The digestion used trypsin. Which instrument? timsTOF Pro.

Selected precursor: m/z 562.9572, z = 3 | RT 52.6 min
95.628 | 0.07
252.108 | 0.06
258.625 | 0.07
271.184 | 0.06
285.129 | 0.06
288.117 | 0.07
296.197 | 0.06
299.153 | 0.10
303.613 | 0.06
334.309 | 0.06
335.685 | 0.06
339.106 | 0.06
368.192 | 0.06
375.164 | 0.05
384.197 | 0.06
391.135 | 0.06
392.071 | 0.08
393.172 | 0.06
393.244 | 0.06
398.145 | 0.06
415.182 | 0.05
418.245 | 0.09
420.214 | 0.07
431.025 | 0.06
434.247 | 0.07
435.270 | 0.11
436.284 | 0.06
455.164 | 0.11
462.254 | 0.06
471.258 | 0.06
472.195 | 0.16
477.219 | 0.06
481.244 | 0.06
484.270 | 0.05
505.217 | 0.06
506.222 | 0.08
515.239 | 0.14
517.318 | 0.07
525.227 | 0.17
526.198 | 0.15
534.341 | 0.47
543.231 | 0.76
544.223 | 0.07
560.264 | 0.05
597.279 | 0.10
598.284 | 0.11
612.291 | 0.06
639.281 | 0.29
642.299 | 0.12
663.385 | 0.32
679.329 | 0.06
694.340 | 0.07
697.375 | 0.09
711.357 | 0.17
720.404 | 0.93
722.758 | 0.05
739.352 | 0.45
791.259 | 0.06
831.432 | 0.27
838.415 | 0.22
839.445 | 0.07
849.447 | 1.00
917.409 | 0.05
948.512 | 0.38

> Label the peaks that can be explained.
y3 435.270
y4 534.341
y5 663.385
y6 720.404
y7 849.447
y8 948.512
b4 472.195
b5 543.231
b7 739.352
b8 838.415
y3-NH3 418.245
y4-NH3 517.318
y7-H2O 831.432
b3-NH3 398.145
b4-NH3 455.164
b5-H2O 525.227
b5-NH3 526.198
a5 515.239
a7 711.357
NH internal 252.108
PVV internal 296.197
VEGE internal 415.182

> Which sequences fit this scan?
YNHGAPVVEGEVFLR (prob. 0.99)

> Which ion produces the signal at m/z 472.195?
The annotation at m/z 472.195 is b4, which stands for the first 4 residues (YNHG), charge 1+.